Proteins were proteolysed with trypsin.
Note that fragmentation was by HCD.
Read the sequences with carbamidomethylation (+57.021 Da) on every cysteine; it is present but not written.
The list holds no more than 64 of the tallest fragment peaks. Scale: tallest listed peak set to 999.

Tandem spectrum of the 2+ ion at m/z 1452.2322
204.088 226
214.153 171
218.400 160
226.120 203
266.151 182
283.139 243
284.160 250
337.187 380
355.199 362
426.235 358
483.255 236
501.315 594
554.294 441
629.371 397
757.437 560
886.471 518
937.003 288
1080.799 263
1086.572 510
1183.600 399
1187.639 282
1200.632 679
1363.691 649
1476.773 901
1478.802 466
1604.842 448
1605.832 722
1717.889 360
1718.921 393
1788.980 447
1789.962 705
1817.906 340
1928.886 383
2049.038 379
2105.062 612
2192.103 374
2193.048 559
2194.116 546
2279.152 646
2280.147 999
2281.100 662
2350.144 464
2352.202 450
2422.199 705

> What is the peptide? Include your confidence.
GAPVSAAASSGGSDALQLYNSIEQQGGIVR
P(correct): 0.99
Runners-up: none found

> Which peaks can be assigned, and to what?
b3 226.12, internal PVS-H2O 266.15, internal PVS 284.16, internal APVS 355.20, internal PVSAA 426.24, b6 483.26, y5 501.32, b7 554.29, y6 629.37, y7 757.44, y8 886.47, y10 1086.57, y11-NH3 1183.60, y11 1200.63, y12 1363.69, y13 1476.77, y14 1604.84, y14 iso1 1605.83, y16 1788.98, y20 2105.06, y21 2192.10, y22 2279.15, y22 iso1 2280.15, y23 2350.14

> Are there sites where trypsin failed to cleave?
It has none.